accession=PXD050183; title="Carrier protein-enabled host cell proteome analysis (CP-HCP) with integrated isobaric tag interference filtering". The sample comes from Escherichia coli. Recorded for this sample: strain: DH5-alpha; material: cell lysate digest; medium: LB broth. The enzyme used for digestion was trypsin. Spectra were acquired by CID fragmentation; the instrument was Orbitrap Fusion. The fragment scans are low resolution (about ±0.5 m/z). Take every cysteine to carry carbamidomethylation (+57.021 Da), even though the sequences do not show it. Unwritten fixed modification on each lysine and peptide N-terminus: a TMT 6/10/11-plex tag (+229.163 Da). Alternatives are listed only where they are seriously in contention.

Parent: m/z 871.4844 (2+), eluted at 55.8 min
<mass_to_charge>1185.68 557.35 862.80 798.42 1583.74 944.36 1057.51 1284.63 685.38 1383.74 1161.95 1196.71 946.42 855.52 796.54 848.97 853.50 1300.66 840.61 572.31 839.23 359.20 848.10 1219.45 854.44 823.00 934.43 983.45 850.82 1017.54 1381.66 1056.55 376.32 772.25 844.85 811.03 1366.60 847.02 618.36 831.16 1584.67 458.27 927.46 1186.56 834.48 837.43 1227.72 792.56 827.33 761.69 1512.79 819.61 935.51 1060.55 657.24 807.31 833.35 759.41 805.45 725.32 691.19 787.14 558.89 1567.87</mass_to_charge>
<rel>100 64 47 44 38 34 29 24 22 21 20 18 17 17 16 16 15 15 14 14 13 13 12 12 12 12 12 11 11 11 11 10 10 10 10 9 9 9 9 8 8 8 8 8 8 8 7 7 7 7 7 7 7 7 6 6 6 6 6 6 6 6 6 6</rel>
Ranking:
1. EVNLLGQNVNAWR (0.99)
Mods: only the fixed ones; Formula: C74[13C]4H125N22[15N]O22; Monoisotopic mass: 1740.9474 Da; Mass error: +3.9 ppm; Intensity explained: 35%; Cleavages seen: 10 of 12; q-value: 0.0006; Protein: tRNA-2-methylthio-N(6)-dimethylallyladenosine synthase (miaB, P0AEI3); Species: Escherichia coli
Peak identities: 759.41 -> y6; 944.36 -> y8; 1057.51 -> y9; 1284.63 -> y11; 1383.74 -> y12; 359.20 -> b1; 458.27 -> b2; 572.31 -> b3; 685.38 -> b4; 798.42 -> b5; 855.52 -> b6; 983.45 -> b7; 1196.71 -> b9; 1381.66 -> b11; 1567.87 -> b12; 927.46 -> y8-NH3; 837.43 -> b6-H2O; 862.80 -> prec-H2O^2+